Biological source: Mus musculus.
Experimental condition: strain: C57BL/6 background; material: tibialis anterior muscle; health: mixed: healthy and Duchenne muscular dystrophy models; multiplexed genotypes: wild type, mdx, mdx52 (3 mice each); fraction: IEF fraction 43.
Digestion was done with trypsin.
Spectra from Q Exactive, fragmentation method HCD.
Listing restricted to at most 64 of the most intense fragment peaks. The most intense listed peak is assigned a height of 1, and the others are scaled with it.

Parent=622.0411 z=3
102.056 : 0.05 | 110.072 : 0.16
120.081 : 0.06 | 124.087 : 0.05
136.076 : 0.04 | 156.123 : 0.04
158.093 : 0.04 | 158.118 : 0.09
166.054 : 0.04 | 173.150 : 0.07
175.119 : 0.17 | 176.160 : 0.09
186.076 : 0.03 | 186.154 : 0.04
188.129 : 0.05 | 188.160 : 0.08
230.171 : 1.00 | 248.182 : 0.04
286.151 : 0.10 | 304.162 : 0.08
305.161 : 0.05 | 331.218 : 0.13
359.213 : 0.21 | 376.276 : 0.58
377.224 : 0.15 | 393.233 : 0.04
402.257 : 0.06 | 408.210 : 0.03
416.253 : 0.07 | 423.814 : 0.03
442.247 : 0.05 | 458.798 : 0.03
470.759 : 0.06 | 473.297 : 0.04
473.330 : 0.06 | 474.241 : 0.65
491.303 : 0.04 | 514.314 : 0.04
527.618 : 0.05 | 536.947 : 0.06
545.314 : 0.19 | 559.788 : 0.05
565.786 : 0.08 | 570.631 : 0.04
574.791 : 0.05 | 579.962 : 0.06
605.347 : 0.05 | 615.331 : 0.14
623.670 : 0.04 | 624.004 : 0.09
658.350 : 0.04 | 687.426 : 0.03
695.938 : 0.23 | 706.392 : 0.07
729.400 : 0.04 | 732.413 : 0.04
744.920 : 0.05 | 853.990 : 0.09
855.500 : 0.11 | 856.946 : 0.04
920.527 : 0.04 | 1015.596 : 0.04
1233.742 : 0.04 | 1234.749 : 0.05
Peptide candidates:
  [TMT6plex]-EN[Deamidated]K[TMT6plex]ITITNDK[TMT6plex] | 99%
PTMs: a TMT 6/10/11-plex tag on the N-terminus, deamidation on N2, a TMT 6/10/11-plex tag on K3 and a TMT 6/10/11-plex tag on K10
Elemental formula: C73[13C]12H145N16[15N]3O26
Explained intensity: 52%
Bond coverage: 8 of 9
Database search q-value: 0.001
Order not shown by the fragments: T5-I6
Assigned peaks:
102.06 → E immonium
230.17 → intact tag
331.22 → a1
359.21 → b1
376.28 → y1
416.25 → b3++
473.30 → y2-H2O
474.24 → b2
491.30 → y2
514.31 → b5-H2O++
605.35 → y3
687.43 → y8-NH3++
695.94 → y8++
706.39 → y4
744.92 → b9++
920.53 → y6
1015.60 → y7-H2O